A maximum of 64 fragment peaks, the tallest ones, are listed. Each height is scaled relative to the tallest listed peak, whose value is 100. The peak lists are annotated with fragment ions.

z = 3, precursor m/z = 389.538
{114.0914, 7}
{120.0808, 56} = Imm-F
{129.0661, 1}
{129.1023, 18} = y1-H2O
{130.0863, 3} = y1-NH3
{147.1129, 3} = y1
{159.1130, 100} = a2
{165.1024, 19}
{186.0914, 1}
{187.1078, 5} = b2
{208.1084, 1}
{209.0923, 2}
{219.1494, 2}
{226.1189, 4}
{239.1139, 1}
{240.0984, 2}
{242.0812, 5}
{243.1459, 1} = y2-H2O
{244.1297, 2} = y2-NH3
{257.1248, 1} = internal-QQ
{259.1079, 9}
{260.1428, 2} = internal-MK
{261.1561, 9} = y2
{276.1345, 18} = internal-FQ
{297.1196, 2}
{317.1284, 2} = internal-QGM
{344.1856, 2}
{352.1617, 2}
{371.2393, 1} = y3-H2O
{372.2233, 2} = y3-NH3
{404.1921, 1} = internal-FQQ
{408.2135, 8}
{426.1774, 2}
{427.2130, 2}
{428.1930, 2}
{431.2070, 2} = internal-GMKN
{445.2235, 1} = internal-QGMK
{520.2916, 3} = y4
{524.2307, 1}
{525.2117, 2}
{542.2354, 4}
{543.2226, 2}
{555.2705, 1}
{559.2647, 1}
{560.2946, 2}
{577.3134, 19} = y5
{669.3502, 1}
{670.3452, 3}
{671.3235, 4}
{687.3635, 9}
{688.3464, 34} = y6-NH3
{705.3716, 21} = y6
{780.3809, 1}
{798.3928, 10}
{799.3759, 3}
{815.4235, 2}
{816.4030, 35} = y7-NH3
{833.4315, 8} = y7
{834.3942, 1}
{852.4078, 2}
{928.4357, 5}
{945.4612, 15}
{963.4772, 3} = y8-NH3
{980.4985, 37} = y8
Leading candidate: SVFQQGMKNK 0.99
Modifications: none; Chemical formula: C50H83N15O15S

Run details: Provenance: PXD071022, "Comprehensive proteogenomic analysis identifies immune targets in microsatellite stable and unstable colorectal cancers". This one is from Homo sapiens. Sample details: material: primary tumor tissue (colon); clinical group: colorectal adenocarcinoma; extract: HLA class I peptides (W6/32 immunoprecipitation). Undigested sample; no protease applied. What were the spectra measured on? Orbitrap Ascend.